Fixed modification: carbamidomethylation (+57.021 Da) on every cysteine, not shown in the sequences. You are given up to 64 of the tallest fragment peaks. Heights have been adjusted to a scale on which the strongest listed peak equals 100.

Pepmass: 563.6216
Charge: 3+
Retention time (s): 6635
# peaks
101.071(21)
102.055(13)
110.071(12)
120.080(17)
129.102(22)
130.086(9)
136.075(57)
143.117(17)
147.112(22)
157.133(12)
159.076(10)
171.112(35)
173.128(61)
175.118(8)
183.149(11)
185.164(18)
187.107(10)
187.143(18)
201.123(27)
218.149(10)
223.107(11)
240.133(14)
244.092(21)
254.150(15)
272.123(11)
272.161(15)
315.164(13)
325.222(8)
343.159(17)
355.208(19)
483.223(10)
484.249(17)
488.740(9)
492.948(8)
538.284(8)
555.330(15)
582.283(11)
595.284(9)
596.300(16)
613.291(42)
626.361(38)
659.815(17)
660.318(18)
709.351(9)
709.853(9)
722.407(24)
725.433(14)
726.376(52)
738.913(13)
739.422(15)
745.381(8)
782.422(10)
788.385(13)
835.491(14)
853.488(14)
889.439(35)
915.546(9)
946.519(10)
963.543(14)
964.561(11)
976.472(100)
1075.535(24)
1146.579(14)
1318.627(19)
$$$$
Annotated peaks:
147.112,y1
218.149,y2
355.208,y3
484.249,y4
613.291,y5
726.376,y6
889.439,y7
976.472,y8
488.740,y8^2
1075.535,y9
1146.579,y10
1318.627,y12
659.815,y12^2
709.351,y13^2
788.385,y15^2
171.112,b2
272.161,b3
129.102,y1-H2O
130.086,y1-NH3
201.123,y2-NH3
595.284,y5-H2O
254.150,b3-H2O
596.300,b7-H2O
143.117,a2
159.076,internal-GT
187.107,internal-VS
244.092,internal-GDA
272.123,internal-VGD
315.164,internal-GTVG
343.159,internal-VGDA
102.055,imm(E)
110.071,imm(H)
136.075,imm(Y)
660.318,y12^2 13C
709.853,y13^2 13C
Hits:
1. IGTVGDAVSYIEEHAK (high)
Modified residues: none
Elemental formula: C74H117N19O26
Theoretical neutral mass: 1687.8417 Da
Error: +0.7 ppm
Matched intensity: 63%
Backbone bonds with an ion: 14 of 15
Probable second peptide in the scan: KGAALNAVQIAEYLVK/3 at m/z 563.33, with b7 626.361, y6 722.407, b8 725.433, y7 835.491, b9 853.488, y8 963.543

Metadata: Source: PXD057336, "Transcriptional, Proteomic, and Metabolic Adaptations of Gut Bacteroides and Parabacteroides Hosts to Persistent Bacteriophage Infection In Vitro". The protease used was trypsin. Precursors were fragmented using HCD; instrument: Orbitrap Exploris 480.